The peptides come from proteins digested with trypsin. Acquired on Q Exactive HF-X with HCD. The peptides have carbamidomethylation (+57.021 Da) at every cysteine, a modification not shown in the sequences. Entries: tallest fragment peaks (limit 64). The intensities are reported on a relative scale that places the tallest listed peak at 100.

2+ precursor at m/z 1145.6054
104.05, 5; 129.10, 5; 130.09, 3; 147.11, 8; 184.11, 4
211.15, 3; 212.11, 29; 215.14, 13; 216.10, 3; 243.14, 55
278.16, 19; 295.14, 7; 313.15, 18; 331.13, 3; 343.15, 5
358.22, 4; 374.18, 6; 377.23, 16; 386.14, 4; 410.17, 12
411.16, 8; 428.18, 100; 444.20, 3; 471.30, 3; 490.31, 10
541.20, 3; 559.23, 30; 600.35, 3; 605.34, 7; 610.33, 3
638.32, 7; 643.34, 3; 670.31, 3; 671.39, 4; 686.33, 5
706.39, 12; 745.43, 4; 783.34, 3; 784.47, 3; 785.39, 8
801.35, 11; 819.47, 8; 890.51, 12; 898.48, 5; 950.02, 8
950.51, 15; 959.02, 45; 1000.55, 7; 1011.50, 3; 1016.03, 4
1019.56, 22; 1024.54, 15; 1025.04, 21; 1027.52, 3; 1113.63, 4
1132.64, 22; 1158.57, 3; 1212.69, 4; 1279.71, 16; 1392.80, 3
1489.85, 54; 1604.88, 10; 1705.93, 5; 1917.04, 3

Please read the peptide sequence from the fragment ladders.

For the precursor at m/z 1145.6054 in charge state 2+, the neutral mass is 2289.196 Da.

Stepping through the y ions from the C-terminus, beginning from water plus a proton (19.018):
y1 147.11: +128.09 = K
y2 278.16: +131.05 = M
y3 377.23: +99.07 = V
y4 490.31: +113.08 = L/I
y5 605.34: +115.03 = D
y6 706.39: +101.05 = T
y7 819.47: +113.08 = L/I
y8 890.51: +71.04 = A
y9 1019.56: +129.05 = E
y10 1132.64: +113.08 = L/I
y11 1279.71: +147.07 = F
y12 1392.80: +113.09 = L/I
y13 1489.85: +97.05 = P
y14 1604.88: +115.03 = D
y15 1705.93: +101.05 = T
y17 1917.04: +211.11 = a gap that could be N + P
Between the last y ion and the whole peptide (MH+): 373.16 = a gap of unknown composition

b ladder (N-terminus first), start = proton (1.007):
b2 243.14: +242.13 = a gap that could be E + L/I, or K + N
b3 374.18: +131.04 = M
b? 686.33: +312.15 = a gap of unknown composition
b? 801.35: +115.02 = D
b? 1011.50: +210.15 = a gap that could be L/I + P
b? 1158.57: +147.07 = F

The steps fix [242.13]M[211.11]TDPLFLEALTDLVMK, where a mass stands for residues that they leave open. Mass does not tell L from I, so L stands for either.

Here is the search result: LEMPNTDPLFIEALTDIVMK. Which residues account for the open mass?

LE accounts for the 242.13 gap (calc. 242.127).
PN accounts for the 211.11 gap (calc. 211.096).
Whole peptide: calculated 2289.164 Da, measured 2289.196.

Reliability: 0.99
What each peak is:
- 428.18: int PNTD
- 243.14: b2+
- 1489.85: y13+
- 959.02: y17++
- 212.11: int PN
- 1019.56: y9+
- 1132.64: y10+
- 1025.04: y18++ iso1
- 278.16: y2+
- 313.15: int PNT
- 377.23: y3+
- 1279.71: y11+
- 950.51: y17-NH3++
- 1024.54: y18++
- 215.14: a2+
- 890.51: y8+
- 706.39: y6+
- 801.35: b7+
- 490.31: y4+
- 1604.88: y14+
- 819.47: y7+
- 147.11: y1+
- 950.02: y17-H2O++
- 638.32: int PNTDPL
- 605.34: y5+
- 295.14: int PNT-H2O
- 374.18: b3+
- 104.05: immonium M
- 1705.93: y15+
- 343.15: int MPN
- 129.10: y1-H2O+
- 686.33: b6+
- 745.43: y13++
- 358.22: int PLF
- 1016.03: y18-NH3++
- 184.11: int PN-CO
- 1392.80: y12+
- 1158.57: b10+
- 600.35: int PLFIE
- 1917.04: y17+
- 444.20: int MPNT
- 471.30: int PLFI
- 211.15: int PL
- 216.10: int NT
- 783.34: b7-H2O+
- 331.13: int NTD
- 1011.50: b9+
- 130.09: y1-NH3+